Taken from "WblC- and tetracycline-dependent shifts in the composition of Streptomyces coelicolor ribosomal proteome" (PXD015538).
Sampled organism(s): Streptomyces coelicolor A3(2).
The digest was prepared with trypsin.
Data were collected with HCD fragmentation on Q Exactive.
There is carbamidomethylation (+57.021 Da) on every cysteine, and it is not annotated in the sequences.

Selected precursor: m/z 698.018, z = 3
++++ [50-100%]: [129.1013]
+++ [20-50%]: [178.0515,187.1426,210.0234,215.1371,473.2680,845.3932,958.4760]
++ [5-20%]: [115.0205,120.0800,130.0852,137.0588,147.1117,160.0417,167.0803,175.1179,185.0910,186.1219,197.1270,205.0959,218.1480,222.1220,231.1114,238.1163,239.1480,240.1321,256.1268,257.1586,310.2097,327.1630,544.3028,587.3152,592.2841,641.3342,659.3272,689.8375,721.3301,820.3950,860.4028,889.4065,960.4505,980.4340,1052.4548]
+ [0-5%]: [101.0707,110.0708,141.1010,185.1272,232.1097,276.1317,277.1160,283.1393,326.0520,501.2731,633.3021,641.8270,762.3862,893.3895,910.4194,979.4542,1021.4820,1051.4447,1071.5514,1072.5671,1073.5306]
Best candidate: KQFETSDGKLLGEDAPSAAK
Match probability: 99%
Lower-ranked matches: none in contention
Calculated mass: 2091.0484 Da; Share of listed intensity explained: 46%; Bonds covered: 10 of 19; Source protein: ATP synthase subunit alpha (atpA, Q9K4D5); Position in protein: 510-529; Taxon: Streptomyces coelicolor; Residues the ladder does not order: K1-Q2, F3-G8, G12-E13, P16-A18
Annotation: imm Q at 101.0707; b2-H2O²⁺ at 120.0800; y1-H2O at 129.1013; y1-NH3 at 130.0852; y1 at 147.1117; y2 at 218.1480; int. APS-H2O at 238.1163; b2-H2O at 239.1480; b2-NH3 at 240.1321; int. APS at 256.1268; b2 at 257.1586; int. APSA at 327.1630; y5 at 473.2680; y6 at 544.3028; y7 at 659.3272; y9 at 845.3932; b8 at 893.3895; y10 at 958.4760; b9 at 1021.4820; y11 at 1071.5514